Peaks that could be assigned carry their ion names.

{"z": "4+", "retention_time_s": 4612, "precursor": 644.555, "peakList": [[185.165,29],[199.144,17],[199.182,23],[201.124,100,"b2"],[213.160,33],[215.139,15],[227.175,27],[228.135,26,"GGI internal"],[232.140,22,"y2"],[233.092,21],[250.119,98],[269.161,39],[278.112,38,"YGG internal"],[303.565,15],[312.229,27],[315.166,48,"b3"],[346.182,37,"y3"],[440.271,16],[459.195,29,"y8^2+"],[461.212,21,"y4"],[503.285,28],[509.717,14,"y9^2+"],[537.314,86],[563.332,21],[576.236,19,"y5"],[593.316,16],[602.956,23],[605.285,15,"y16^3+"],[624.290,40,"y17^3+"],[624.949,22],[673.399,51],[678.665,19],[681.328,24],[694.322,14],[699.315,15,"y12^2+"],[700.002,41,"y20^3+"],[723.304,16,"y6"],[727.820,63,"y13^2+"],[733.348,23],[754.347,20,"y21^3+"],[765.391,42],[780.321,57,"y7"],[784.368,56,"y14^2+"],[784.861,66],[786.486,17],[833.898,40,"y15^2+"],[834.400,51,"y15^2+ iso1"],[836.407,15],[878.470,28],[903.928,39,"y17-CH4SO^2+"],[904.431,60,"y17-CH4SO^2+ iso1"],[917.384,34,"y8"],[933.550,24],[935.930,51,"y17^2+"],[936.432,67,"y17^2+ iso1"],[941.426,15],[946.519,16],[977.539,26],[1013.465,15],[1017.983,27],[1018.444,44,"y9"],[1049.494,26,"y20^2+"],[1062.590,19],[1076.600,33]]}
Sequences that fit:
#1 SLNYGGIGM(ox)VIGHEITHGFDDNGR (99%)
PTMs: oxidation on M9; Molecular formula: C110H167N33O37S; Explained intensity: 51%; Cleavages seen: 17 of 23; Source protein: Neprilysin (MME, E1BPL8); Precursor neutral mass: 2574.191 Da; Order taken from the database: S1-L2, G5-I7, H13-I15, G23-R24

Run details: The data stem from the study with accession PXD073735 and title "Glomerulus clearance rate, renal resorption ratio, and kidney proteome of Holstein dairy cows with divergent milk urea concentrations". The sample was prepared from Bos taurus. Experimental condition: strain: German Holstein; material: kidney cortex and medulla; medium: total mixed ration, 15% crude protein. Proteolysis: trypsin. What were the spectra measured on? Q Exactive HF.